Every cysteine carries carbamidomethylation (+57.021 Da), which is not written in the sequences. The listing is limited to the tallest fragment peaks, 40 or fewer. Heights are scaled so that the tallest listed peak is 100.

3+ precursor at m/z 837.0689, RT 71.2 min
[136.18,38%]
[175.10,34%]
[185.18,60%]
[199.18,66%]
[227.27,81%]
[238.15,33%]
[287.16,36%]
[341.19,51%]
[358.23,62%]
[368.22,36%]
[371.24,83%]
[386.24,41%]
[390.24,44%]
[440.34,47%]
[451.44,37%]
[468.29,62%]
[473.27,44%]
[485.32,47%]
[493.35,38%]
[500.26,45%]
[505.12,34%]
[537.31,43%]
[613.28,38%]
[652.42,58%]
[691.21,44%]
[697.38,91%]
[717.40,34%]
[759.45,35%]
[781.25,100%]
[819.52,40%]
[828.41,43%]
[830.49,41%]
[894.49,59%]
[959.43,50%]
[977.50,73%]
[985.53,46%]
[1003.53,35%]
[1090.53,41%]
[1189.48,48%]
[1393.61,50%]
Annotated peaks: 175.10 y1 +R | 537.31 y4 +M[Oxidation]TN | 652.42 y5 +D | 781.25 y6 +E | 894.49 y7 +L | 1393.61 y12 | 697.38 y12²⁺ | 227.27 b2 +IL | 1003.53 b8 | 985.53 b8-H2O | 199.18 a2 | 390.24 y3 or b3 | 136.18 Imm-Y
Best candidate: ILYQQQQTLPSADELEDM[Oxidation]TNR, 90%
Theoretical neutral mass: 2508.1802 Da; Matched intensity: 37%; Observed mass: 2508.185 Da; Stretches of unproven order: Y3-T8, P10-E14, M18-N20

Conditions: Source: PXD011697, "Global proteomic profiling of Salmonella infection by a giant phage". Organism(s): Salmonella phage SPN3US. Sample conditions: material: cells; medium: M9CA medium with glucose. The proteins had been digested by trypsin. The mass spectrometer used for acquisition was Orbitrap Fusion Lumos. Expect fragment mass errors of up to 0.5 m/z.